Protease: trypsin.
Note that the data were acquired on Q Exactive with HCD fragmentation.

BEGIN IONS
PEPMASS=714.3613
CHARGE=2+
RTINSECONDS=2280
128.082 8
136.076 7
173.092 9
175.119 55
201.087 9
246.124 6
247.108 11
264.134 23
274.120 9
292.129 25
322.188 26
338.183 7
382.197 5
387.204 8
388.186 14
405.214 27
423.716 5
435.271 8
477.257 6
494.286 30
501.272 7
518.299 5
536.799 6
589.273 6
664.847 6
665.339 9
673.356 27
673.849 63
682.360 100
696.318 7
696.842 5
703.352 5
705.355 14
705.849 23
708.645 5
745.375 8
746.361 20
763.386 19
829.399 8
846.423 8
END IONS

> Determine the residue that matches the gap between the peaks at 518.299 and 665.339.
The gap equals 147.040 and corresponds to methionine (M) with oxidation, which has a residue mass of 147.035.

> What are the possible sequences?
- QYLLM[+15.9949]PGDYRR (0.98)

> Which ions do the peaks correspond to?
175.119 [y1 +R], 494.286 [y3 +YR], 763.386 [y6 +PGD], 382.197 [y6++], 292.129 [b2 +QY], 405.214 [b3 +L], 518.299 [b4 +L], 665.339 [b5 +M[+15.9949]], 477.257 [y3-NH3], 745.375 [y6-H2O], 746.361 [y6-NH3], 846.423 [y7-CH4SO], 274.120 [b2-H2O], 387.204 [b3-H2O], 388.186 [b3-NH3], 501.272 [b4-NH3], 264.134 [a2], 682.360 [precursor-CH4SO++], 705.355 [precursor-H2O++], 705.849 [precursor-NH3++], 589.273 [int(PGDYR)], 136.076 [imm. Y]

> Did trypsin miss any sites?
Yes, 1; the enzyme did not cut after R10.

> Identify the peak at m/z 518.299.
The ion observed at m/z 518.299 is b4. It represents the first 4 residues (QYLL), charge 1+.

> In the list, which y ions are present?
y1, y3 and y6.

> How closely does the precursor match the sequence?
theoretical_mz=714.3586; error=+3.7 ppm.